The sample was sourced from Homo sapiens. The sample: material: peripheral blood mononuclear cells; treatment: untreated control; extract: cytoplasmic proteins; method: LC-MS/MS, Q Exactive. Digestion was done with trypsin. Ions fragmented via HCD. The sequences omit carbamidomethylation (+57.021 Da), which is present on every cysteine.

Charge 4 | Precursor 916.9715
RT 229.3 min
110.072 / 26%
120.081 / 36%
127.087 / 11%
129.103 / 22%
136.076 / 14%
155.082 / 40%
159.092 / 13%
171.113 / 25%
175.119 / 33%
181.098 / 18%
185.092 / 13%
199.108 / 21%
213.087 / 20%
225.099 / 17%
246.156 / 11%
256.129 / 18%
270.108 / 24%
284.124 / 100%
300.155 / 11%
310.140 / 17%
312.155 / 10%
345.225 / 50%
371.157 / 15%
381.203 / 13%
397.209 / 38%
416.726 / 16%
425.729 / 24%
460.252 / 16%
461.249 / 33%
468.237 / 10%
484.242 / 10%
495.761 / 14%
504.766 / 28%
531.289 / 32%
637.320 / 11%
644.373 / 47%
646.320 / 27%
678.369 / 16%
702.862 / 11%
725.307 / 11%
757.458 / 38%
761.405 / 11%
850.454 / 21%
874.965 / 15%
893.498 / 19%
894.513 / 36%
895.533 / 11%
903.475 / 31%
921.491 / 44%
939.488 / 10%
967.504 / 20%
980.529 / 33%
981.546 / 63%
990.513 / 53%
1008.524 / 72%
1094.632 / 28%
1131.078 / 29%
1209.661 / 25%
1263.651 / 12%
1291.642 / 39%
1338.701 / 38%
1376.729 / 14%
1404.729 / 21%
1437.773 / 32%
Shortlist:
1. SHRSPLTAASPGELPTEGAGPDVVEDISHLLADVAR - secure
Mods: none; Elemental formula: C157H254N46O55; Mass error: +2.1 ppm; Share of listed intensity explained: 91%; Cleavages seen: 25 of 35; Source protein: Rho GTPase-activating protein 45 (ARHGAP45, Q92619); Species: Homo sapiens; Precursor neutral mass: 3663.857 Da
Peak labels: {"y1+": 175.12, "y2+": 246.16, "y3+": 345.23, "y4+": 460.25, "y5+": 531.29, "y6+": 644.37, "y7+": 757.46, "y8+": 894.51, "y9+": 981.55, "y10+": 1094.63, "y11+": 1209.66, "y12+": 1338.70, "y13+": 1437.77, "y16++": 874.97, "y17++": 903.48, "y19++": 967.50, "y22++": 1131.08, "b2+": 225.10, "b3+": 381.20, "b4+": 468.24, "b6+": 678.37, "b8+": 850.45, "b8++": 425.73, "b9+": 921.49, "b9++": 461.25, "b10+": 1008.52, "b10++": 504.77, "b13+": 1291.64, "b13++": 646.32, "b14+": 1404.73, "b14++": 702.86, "b7-H2O+": 761.41, "b8-H2O++": 416.73, "b10-H2O+": 990.51, "b10-H2O++": 495.76, "b13-H2O++": 637.32, "a9+": 893.50, "a10+": 980.53, "a13+": 1263.65, "a14+": 1376.73, "internal PG-CO": 127.09, "internal PG": 155.08, "internal VA": 171.11, "internal PT-H2O": 181.10, "internal SP": 185.09, "internal PT": 199.11, "internal PD": 213.09, "internal ASP": 256.13, "internal GPD": 270.11, "internal PGE": 284.12, "internal GEL": 300.16, "internal PDV": 312.16, "internal SPGE": 371.16, "internal PGEL": 397.21, "imm. H": 110.07}